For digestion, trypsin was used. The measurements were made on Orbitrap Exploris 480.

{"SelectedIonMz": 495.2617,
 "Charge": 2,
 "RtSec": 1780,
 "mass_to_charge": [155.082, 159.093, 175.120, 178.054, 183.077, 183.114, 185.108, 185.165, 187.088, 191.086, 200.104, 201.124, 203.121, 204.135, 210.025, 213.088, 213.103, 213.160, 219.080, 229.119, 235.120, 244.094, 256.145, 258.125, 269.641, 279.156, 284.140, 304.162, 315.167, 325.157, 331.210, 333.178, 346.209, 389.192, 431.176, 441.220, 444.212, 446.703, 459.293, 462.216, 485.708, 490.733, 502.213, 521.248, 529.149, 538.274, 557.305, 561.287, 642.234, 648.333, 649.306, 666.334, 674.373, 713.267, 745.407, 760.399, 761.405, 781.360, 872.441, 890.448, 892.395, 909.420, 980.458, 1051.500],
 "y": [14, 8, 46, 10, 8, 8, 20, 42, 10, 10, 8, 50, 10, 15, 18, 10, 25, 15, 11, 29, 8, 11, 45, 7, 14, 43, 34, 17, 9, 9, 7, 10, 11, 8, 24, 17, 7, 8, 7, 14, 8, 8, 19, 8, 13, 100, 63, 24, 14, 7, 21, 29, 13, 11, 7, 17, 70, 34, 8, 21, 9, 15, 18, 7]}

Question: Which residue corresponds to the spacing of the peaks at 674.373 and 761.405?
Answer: The gap is 87.032, which matches serine (S), residue mass 87.032.

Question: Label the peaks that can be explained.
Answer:
204.135 y2 +GK
333.178 y3 +E
462.216 y4 +E
561.287 y5 +V
674.373 y6 +L
761.405 y7 +S
890.448 y8 +E
229.119 b2 +VE
315.167 y3-H2O
444.212 y4-H2O
872.441 y8-H2O
201.124 a2

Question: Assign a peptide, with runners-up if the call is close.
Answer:
1. VESLVEEGK, probability 0.99

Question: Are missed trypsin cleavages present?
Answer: Missed cleavages: none.

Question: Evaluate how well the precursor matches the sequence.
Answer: From the calculated m/z, 495.2611, an error of +1.2 ppm follows.

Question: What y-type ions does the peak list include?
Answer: y2, y3, y4, y5, y6, y7 and y8.

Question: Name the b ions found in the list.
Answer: b2.